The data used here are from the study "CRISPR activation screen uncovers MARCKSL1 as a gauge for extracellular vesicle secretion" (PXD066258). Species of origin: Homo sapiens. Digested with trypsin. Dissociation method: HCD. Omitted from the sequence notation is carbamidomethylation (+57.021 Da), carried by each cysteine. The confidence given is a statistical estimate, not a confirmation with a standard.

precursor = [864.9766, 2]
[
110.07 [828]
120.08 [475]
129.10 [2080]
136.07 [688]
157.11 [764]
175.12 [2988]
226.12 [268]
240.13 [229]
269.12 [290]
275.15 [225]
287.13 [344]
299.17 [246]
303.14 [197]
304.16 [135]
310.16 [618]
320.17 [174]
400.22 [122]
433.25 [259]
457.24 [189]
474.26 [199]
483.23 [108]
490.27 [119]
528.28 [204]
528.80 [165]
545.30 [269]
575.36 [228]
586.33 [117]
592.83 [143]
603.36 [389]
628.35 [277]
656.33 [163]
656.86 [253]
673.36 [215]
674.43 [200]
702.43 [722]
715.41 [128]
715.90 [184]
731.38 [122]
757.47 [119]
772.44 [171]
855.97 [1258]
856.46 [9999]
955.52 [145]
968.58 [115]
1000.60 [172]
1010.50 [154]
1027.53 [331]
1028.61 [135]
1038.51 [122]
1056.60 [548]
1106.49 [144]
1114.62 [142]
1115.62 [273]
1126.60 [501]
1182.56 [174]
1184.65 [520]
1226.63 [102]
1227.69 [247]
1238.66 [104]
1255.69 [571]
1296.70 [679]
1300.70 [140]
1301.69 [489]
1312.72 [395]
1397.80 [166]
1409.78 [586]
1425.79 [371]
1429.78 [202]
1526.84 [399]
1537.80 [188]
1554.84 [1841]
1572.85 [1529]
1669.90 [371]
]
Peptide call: RYIGIVK[+226.0776]QAGLER
Match confidence: 90%
Modifications: biotinylation on K7
Calculated mass: 1727.9505 Da
Bond coverage: 12 of 12
From protein: Heterogeneous nuclear ribonucleoprotein F (HNRNPF, P52597)
Taxon: Homo sapiens
Observed mass: 1727.939 Da
Order taken from the database: none
Explained peaks: {"imm Y": 136.07, "y1-H2O": 157.11, "y1": 175.12, "y2-NH3": 287.13, "b2-NH3": 303.14, "y2": 304.16, "b2": 320.17, "y3-NH3": 400.22, "b3": 433.25, "y4-NH3": 457.24, "y4": 474.26, "internal-K[+226.0776]Q": 483.23, "b4": 490.27, "y5-NH3": 528.28, "b7²⁺": 528.80, "y5": 545.30, "a5": 575.36, "b5-NH3": 586.33, "b8²⁺": 592.83, "b5": 603.36, "b9²⁺": 628.35, "y6-NH3": 656.33, "b10²⁺": 656.86, "y6": 673.36, "a6": 674.43, "b6": 702.43, "precursor-H2O²⁺": 855.97, "precursor-NH3²⁺": 856.46, "y7-NH3": 1010.50, "y7": 1027.53, "b7": 1056.60, "y8": 1126.60, "b8": 1184.65, "b9-NH3": 1238.66, "b9": 1255.69, "y10": 1296.70, "b10": 1312.72, "a11": 1397.80, "y11": 1409.78, "b11": 1425.79, "a12": 1526.84, "b12-NH3": 1537.80, "b12": 1554.84, "y12": 1572.85}